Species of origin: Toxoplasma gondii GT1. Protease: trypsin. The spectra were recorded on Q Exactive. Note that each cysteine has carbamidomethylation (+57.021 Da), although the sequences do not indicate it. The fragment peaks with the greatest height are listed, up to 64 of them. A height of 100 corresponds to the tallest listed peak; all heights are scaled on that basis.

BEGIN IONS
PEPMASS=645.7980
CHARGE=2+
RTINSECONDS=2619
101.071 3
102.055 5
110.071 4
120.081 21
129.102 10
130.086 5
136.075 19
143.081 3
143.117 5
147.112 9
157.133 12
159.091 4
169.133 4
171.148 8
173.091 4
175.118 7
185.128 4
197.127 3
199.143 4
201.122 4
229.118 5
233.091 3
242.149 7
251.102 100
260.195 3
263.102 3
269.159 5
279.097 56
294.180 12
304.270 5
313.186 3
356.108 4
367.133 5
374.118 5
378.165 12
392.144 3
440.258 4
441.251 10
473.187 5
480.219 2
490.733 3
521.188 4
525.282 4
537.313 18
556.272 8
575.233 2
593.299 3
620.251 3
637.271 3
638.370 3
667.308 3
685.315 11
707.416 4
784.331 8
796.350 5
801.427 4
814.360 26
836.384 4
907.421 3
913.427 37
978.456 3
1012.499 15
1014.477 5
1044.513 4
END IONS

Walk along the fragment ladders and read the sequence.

The precursor m/z of 645.7980 at charge 2+ translates to a neutral mass of 1289.581 Da.

Start at 19.018 (water plus a proton) and follow the y series from the C-terminus:
y1 147.112: +128.094 = K
y2 294.180: +147.068 = F
y3 441.251: +147.071 = F
y4 556.272: +115.021 = D
y5 685.315: +129.043 = E
y6 814.360: +129.045 = E
y7 913.427: +99.067 = V
y8 1012.499: +99.072 = V
Interval from the last y ion to the full peptide (MH+): 278.09 = possibly D + Y, or F + M, or M + M(+15.99)

b ions read from the N-terminal end; the starting point is a proton (1.007):
b2 279.097: +278.090 = possibly D + Y, or F + M, or M + M(+15.99)
b3 378.165: +99.068 = V

Sequence with mass gaps: <gap 278.090>VVEEDFFK.

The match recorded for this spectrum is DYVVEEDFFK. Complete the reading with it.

DY accounts for the 278.090 gap (calc. 278.090).
The peptide's calculated mass is 1289.582 Da.

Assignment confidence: very strong
Peak annotations: a2 at 251.102, b2 at 279.097, y7 at 913.427, y6 at 814.360, imm. F at 120.081, imm. Y at 136.075, y8 at 1012.499, y2 at 294.180, b3 at 378.165, y5 at 685.315, y3 at 441.251, y1-H2O at 129.102, y1 at 147.112, int. VV-CO at 171.148, y4 at 556.272, imm. E at 102.055, int. VEED at 473.187, int. VE at 229.118, y6-H2O at 796.350, y1-NH3 at 130.086, int. EED at 374.118, int. VV at 199.143, int. VE-CO at 201.122, int. EED-H2O at 356.108, int. EEDF at 521.188, int. EDF at 392.144, y5-H2O at 667.308, int. DF at 263.102